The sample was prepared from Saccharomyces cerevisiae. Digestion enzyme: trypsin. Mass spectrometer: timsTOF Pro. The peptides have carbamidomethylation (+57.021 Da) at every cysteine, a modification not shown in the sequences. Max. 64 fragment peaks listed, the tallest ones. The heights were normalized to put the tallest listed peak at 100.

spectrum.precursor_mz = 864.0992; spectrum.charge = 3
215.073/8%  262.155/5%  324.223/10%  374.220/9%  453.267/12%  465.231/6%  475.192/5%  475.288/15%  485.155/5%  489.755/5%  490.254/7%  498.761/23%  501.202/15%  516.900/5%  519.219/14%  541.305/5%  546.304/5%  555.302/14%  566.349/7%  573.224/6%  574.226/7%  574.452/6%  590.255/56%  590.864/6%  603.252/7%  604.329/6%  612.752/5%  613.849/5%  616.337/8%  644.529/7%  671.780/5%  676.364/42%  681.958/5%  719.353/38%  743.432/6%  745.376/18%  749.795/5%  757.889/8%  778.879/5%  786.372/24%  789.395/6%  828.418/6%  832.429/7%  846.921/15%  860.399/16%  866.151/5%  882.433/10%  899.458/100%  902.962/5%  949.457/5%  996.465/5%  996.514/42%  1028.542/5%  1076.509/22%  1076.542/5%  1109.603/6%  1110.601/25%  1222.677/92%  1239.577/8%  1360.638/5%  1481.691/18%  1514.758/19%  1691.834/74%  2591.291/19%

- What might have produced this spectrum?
  QENFAPVLPIIEYEDLDETINK, firm

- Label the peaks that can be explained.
  y4	475.288
y5	604.329
y6	719.353
y7	832.429
y9	1076.509
y10	1239.577
y12	1481.691
y14	1691.834
y15++	902.962
b4	519.219
b5	590.255
b7	786.372
b8	899.458
b9	996.514
b10	1109.603
b11	1222.677
y8-H2O++	465.231
b4-H2O	501.202
b5-NH3	573.224
b8-NH3	882.433
int(PIIE)	453.267
int(PIIEY)	616.337
int(PIIEYE)	745.376

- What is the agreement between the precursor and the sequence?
  The deviation from the calculated m/z of 864.1023 is -3.6 ppm.